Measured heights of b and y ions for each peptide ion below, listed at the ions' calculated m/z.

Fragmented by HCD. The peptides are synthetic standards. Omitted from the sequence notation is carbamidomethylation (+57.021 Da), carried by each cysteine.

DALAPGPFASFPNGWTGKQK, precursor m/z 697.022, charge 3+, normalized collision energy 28
> 147.113 (5) [y1]
> 187.071 (15) [b2]
> 275.171 (1) [y2]
> 300.155 (45) [b3]
> 371.193 (14) [b4]
> 374.211 (10) [y6^2]
> 460.288 (2) [y4]
> 508.270 (3) [y9^2]
> 561.336 (3) [y5]
> 660.838 (1) [y12^2]
> 782.899 (7) [y14^2]
> 804.436 (2) [y7]
> 811.410 (9) [y15^2]
> 859.936 (100) [y16^2]
> 895.455 (16) [y17^2]
> 951.997 (1) [y18^2]
> 1015.532 (9) [y9]
> 1162.600 (3) [y10]
> 1249.632 (5) [y11]

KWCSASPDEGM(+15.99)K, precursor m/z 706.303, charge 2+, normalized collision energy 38
> 147.113 (65) [y1]
> 294.148 (34) [y2]
> 315.182 (42) [b2]
> 351.170 (72) [y3]
> 475.212 (29) [b3]
> 480.212 (58) [y4]
> 562.244 (9) [b4]
> 595.239 (11) [y5]
> 633.281 (15) [b5]
> 692.292 (100) [y6]
> 720.313 (40) [b6]
> 779.324 (39) [y7]
> 850.361 (21) [y8]
> 932.393 (36) [b8]
> 937.393 (34) [y9]
> 1061.436 (8) [b9]
> 1097.424 (34) [y10]
> 1118.457 (13) [b10]
> 1283.503 (10) [y11]

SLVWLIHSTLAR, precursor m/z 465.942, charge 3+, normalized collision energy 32
> 175.119 (25) [y1]
> 201.123 (63) [b2]
> 342.693 (51) [y6^2]
> 399.235 (43) [y7^2]
> 455.777 (32) [y8^2]
> 460.288 (20) [y4]
> 547.320 (66) [y5]
> 548.817 (35) [y9^2]
> 598.351 (18) [y10^2]
> 599.355 (5) [b5]
> 684.379 (100) [y6]
> 797.463 (53) [y7]
> 910.547 (41) [y8]